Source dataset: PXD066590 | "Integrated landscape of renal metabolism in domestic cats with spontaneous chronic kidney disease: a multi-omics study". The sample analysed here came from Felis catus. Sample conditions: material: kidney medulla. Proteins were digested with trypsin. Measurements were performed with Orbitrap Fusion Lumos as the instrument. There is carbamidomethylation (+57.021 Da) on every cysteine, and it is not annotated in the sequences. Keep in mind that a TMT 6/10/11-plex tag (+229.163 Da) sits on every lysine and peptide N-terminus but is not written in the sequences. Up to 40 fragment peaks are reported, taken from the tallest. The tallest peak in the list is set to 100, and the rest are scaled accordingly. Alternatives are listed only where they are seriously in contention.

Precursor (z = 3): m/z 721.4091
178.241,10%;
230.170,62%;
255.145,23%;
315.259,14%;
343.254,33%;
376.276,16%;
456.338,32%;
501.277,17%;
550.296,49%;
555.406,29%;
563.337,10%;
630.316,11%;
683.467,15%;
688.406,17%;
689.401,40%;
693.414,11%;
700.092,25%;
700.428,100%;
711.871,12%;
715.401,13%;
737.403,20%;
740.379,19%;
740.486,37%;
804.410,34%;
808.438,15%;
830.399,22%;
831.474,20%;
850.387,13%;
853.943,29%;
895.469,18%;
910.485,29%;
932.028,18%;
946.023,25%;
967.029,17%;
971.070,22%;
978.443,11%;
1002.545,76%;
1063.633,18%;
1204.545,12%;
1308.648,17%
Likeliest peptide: LLVQGPPELRAEETQPR [0.99]
Mods: only the fixed ones; Elemental formula: C92[13C]4H161N26[15N]O29; Error: -0.2 ppm; Matched intensity: 55%; Protein match: Ig-like domain-containing protein (BCAM, A0ABI7Y6U1); Protein positions: 435-451; Protein's organism: Felis catus; Neutral mass: 2161.205 Da
Explained peaks: 230.170 is cleaved tag | 255.145 is y2-NH3 | 315.259 is a1 | 343.254 is b1 | 456.338 is b2 | 501.277 is y4 | 550.296 is y9^2 | 555.406 is b3 | 630.316 is y5 | 683.467 is b4 | 711.871 is y12^2 | 715.401 is precursor-H2O^3 | 740.379 is y13^2 | 740.486 is b5 | 804.410 is y14^2 | 830.399 is y7 | 831.474 is b13^2 | 853.943 is y15^2 | 910.485 is y16^2 | 946.023 is b15^2 | 1063.633 is b8 | 1308.648 is y11-NH3